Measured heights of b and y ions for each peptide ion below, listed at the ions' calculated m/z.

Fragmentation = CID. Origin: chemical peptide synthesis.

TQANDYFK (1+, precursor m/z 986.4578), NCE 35
294.181 [0.037] "y2+", 301.151 [0.077] "b3+", 415.194 [0.032] "b4+", 457.245 [0.539] "y3+", 530.221 [0.326] "b5+", 572.271 [0.295] "y4+"
686.314 [0.365] "y5+", 693.284 [0.251] "b6+", 757.352 [1.000] "y6+", 840.352 [0.314] "b7+", 885.410 [0.051] "y7+"

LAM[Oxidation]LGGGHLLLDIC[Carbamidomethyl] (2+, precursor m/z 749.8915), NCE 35
292.133 [0.194] "y2+", 332.164 [0.022] "b3+", 377.189 [0.002] "b8++", 407.159 [0.214] "y3+", 442.239 [0.004] "y7++", 445.248 [0.032] "b4+"
490.273 [0.041] "b10++", 499.260 [0.007] "y9++", 502.269 [0.050] "b5+", 520.244 [0.260] "y4+", 546.815 [0.055] "b11++", 559.291 [0.016] "b6+"
584.313 [0.013] "y11++", 604.329 [0.787] "b12++", 616.312 [0.049] "b7+", 633.328 [0.054] "y5+", 657.831 [0.114] "y12++", 660.871 [0.706] "b13++"
693.349 [0.084] "y13++", 753.371 [0.002] "b8+", 866.455 [0.102] "b9+", 883.471 [0.036] "y7+", 940.492 [0.048] "y8+", 979.539 [0.594] "b10+"
997.514 [0.096] "y9+", 1054.535 [0.143] "y10+", 1092.623 [1.000] "b11+", 1167.619 [0.081] "y11+", 1207.650 [0.627] "b12+", 1314.654 [0.009] "y12+"
1320.734 [0.730] "b13+", 1385.692 [0.005] "y13+"

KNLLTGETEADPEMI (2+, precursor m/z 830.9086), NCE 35
243.145 [0.012] "b2+", 263.142 [0.028] "y2+", 356.229 [0.035] "b3+", 392.185 [0.012] "y3+", 429.240 [0.032] "b8++", 469.313 [0.098] "b4+"
489.238 [0.292] "y4+", 493.761 [0.029] "b9++", 529.280 [0.041] "b10++", 570.361 [0.131] "b5+", 604.265 [0.095] "y5+", 627.382 [0.107] "b6+"
635.320 [0.066] "b12++", 675.302 [0.093] "y6+", 756.425 [0.628] "b7+", 765.361 [1.000] "b14++", 804.344 [0.312] "y7+", 857.473 [0.137] "b8+"
905.392 [0.202] "y8+", 986.515 [0.151] "b9+", 1034.435 [0.049] "y9+", 1057.552 [0.199] "b10+", 1091.456 [0.096] "y10+", 1172.579 [0.636] "b11+"
1192.504 [0.104] "y11+", 1269.632 [0.037] "b12+", 1305.588 [0.037] "y12+", 1398.675 [0.101] "b13+", 1418.672 [0.027] "y13+", 1529.715 [0.004] "b14+"
1532.715 [0.010] "y14+"

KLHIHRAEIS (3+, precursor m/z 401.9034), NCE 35
110.071 [0.001] "Imm-H", 190.126 [0.004] "b3++", 219.134 [0.046] "y2+", 242.186 [0.018] "b2+", 288.161 [0.007] "y5++", 315.198 [0.038] "b5++"
348.177 [0.023] "y3+", 356.690 [0.121] "y6++", 379.245 [0.130] "b3+", 393.248 [0.284] "b6++", 413.233 [0.125] "y7++", 419.214 [0.009] "y4+"
428.767 [0.014] "b7++", 481.762 [0.135] "y8++", 492.329 [0.076] "b4+", 493.288 [0.318] "b8++", 538.304 [0.333] "y9++", 549.830 [1.000] "b9++"
575.315 [0.085] "y5+", 629.388 [0.003] "b5+", 712.374 [0.052] "y6+", 785.489 [0.001] "b6+", 825.458 [0.021] "y7+", 962.517 [0.001] "y8+"
985.569 [0.002] "b8+"

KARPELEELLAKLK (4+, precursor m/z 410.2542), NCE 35
130.102 [0.021] "y3+++", 147.113 [0.023] "y1+", 153.781 [0.001] "y4+++", 194.650 [0.004] "y3++", 194.783 [0.004] "b5+++", 200.139 [0.027] "b2+"
227.150 [0.031] "b4++", 229.171 [0.001] "y6+++", 230.168 [0.082] "y4++", 260.197 [0.063] "y2+", 275.492 [0.001] "b7+++", 286.710 [0.240] "y5++"
291.672 [0.004] "b5++", 315.199 [0.001] "y8+++", 343.252 [0.291] "y6++", 352.894 [0.007] "y9+++", 356.201 [0.009] "b9+++", 356.240 [0.009] "b3+"
388.292 [0.134] "y3+", 393.896 [0.006] "b10+++", 395.908 [0.002] "y10+++", 428.259 [0.011] "y11+++", 453.293 [0.004] "b4+", 459.329 [1.000] "y4+"
460.273 [0.246] "b12+++", 472.295 [0.019] "y8++", 477.256 [0.554] "b8++", 480.292 [0.038] "y12+++", 503.971 [0.765] "y13+++", 528.837 [0.026] "y9++"
533.798 [0.501] "b9++", 572.413 [0.363] "y5+", 582.336 [0.027] "b5+", 590.340 [0.076] "b10++", 593.358 [0.001] "y10++", 625.859 [0.026] "b11++"
641.884 [0.006] "y11++", 685.497 [0.019] "y6+", 689.906 [0.012] "b12++", 695.420 [0.006] "b6+", 755.454 [0.004] "y13++", 814.540 [0.004] "y7+"
824.462 [0.006] "b7+", 943.582 [0.001] "y8+", 953.505 [0.005] "b8+", 1066.589 [0.001] "b9+"

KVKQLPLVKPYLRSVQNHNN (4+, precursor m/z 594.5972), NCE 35
199.808 [0.004] "b5+++", 228.171 [0.038] "b2+", 232.159 [0.009] "b6+++", 247.104 [0.028] "y2+", 299.208 [0.010] "b5++", 323.493 [0.008] "y8+++"
345.574 [0.008] "b9+++", 356.266 [0.026] "b3+", 361.188 [0.008] "y9+++", 363.170 [0.007] "y6++", 377.925 [0.007] "b10+++", 384.163 [0.021] "y3+"
404.276 [0.029] "b7++", 406.686 [0.007] "y7++", 415.543 [0.013] "y10+++", 432.280 [0.009] "b11+++", 447.893 [0.026] "y11+++", 453.810 [0.045] "b8++"
484.324 [0.031] "b4+", 484.736 [0.031] "y8++", 490.592 [0.049] "y12+++", 498.206 [0.049] "y4+", 517.858 [0.091] "b9++", 522.008 [0.115] "b13+++"
523.615 [0.047] "y13+++", 541.279 [0.036] "y9++", 551.019 [0.133] "b14+++", 566.384 [0.611] "b10++", 593.660 [0.001] "y15+++", 597.408 [0.028] "b5+"
622.810 [0.022] "y10++", 626.264 [0.040] "y5+", 626.728 [0.040] "b16+++", 631.355 [0.036] "y16+++", 664.742 [0.113] "b17+++", 671.337 [0.497] "y11++"
674.041 [0.071] "y17+++", 694.461 [0.081] "b6+", 704.458 [0.043] "b12++", 716.739 [0.376] "y18+++", 725.333 [0.043] "y6+", 735.384 [0.118] "y12++"
748.443 [0.366] "b19+++", 749.762 [1.000] "y19+++", 782.508 [0.035] "b13++", 784.918 [0.060] "y13++", 807.545 [0.060] "b7+", 812.365 [0.034] "y7+"
841.460 [0.034] "y14++", 875.559 [0.018] "b15++", 889.987 [0.090] "y15++", 906.614 [0.123] "b8+", 939.588 [0.016] "b16++", 946.529 [0.041] "y16++"
968.466 [0.007] "y8+", 996.609 [0.035] "b17++", 1010.558 [0.034] "y17++", 1034.708 [0.011] "b9+", 1074.605 [0.002] "y18++", 1081.550 [0.001] "y9+"
1122.160 [0.001] "b19++", 1124.140 [0.001] "y19++", 1131.761 [0.001] "b10+", 1244.613 [0.001] "y10+", 1294.825 [0.001] "b11+", 1341.666 [0.005] "y11+"
1469.761 [0.001] "y12+"

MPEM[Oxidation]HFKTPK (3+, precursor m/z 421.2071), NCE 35
147.113 [0.003] "y1+", 173.110 [0.002] "y3++", 229.101 [0.005] "b2+", 237.158 [0.001] "y4++", 244.166 [0.016] "y2+", 310.692 [0.010] "y5++"
321.622 [0.016] "b5++", 345.213 [0.011] "y3+", 358.143 [0.015] "b3+", 379.221 [0.009] "y6++", 395.157 [0.016] "b6++", 452.739 [0.031] "y7++"
459.204 [0.007] "b7++", 473.308 [0.007] "y4+", 509.728 [0.126] "b8++", 517.260 [0.079] "y8++", 558.254 [0.038] "b9++", 565.787 [1.000] "y9++"
620.377 [0.005] "y5+", 642.237 [0.008] "b5+", 757.436 [0.001] "y6+", 789.306 [0.001] "b6+", 904.471 [0.002] "y7+", 917.401 [0.002] "b7+"
1018.448 [0.001] "b8+"

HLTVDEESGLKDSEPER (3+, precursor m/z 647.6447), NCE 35
201.111 [0.003] "y3++", 226.137 [0.006] "b4++", 251.150 [0.129] "b2+", 304.162 [0.001] "y2+", 309.148 [0.002] "y5++", 348.172 [0.001] "b6++"
352.198 [0.012] "b3+", 401.214 [0.075] "y3+", 412.693 [0.003] "b7++", 430.709 [0.021] "y7++", 451.266 [0.006] "b4+", 487.251 [0.004] "y8++"
515.762 [0.022] "y9++", 530.257 [0.018] "y4+", 541.262 [0.013] "b10++", 559.278 [0.106] "y10++", 566.293 [0.035] "b5+", 605.309 [0.003] "b11++"
617.289 [0.099] "y5+", 623.799 [0.066] "y11++", 662.823 [0.042] "b12++", 688.320 [0.076] "y12++", 695.336 [0.024] "b6+", 706.339 [0.005] "b13++"
732.316 [0.089] "y6+", 745.834 [0.056] "y13++", 770.860 [0.025] "b14++", 795.368 [0.097] "y14++", 819.386 [0.007] "b15++", 824.378 [0.059] "b7+"
845.892 [1.000] "y15++", 860.411 [0.042] "y7+", 883.908 [0.049] "b16++", 902.434 [0.233] "y16++", 911.411 [0.009] "b8+", 968.432 [0.021] "b9+"
973.495 [0.007] "y8+", 1030.516 [0.005] "y9+", 1081.516 [0.033] "b10+", 1117.548 [0.009] "y10+", 1209.611 [0.001] "b11+", 1246.591 [0.003] "y11+"
1324.638 [0.001] "b12+", 1375.634 [0.001] "y12+", 1490.661 [0.002] "y13+", 1540.713 [0.001] "b14+"

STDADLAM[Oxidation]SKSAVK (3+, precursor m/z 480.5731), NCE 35
147.113 [0.005] "y1+", 159.113 [0.001] "y3++", 189.087 [0.070] "b2+", 246.181 [0.001] "y2+", 304.114 [0.013] "b3+", 310.192 [0.002] "y6++"
317.218 [0.001] "y3+", 375.151 [0.018] "b4+", 383.710 [0.013] "y7++", 404.250 [0.008] "y4+", 419.229 [0.027] "y8++", 490.178 [0.005] "b5+"
532.345 [0.003] "y5+", 533.284 [0.073] "y10++", 562.250 [0.003] "b11++", 568.803 [0.101] "y11++", 597.769 [0.001] "b12++", 603.262 [0.010] "b6+"
619.377 [0.007] "y6+", 626.316 [1.000] "y12++", 647.303 [0.007] "b13++", 674.299 [0.004] "b7+", 676.840 [0.032] "y13++", 766.413 [0.001] "y7+"
908.367 [0.001] "b9+"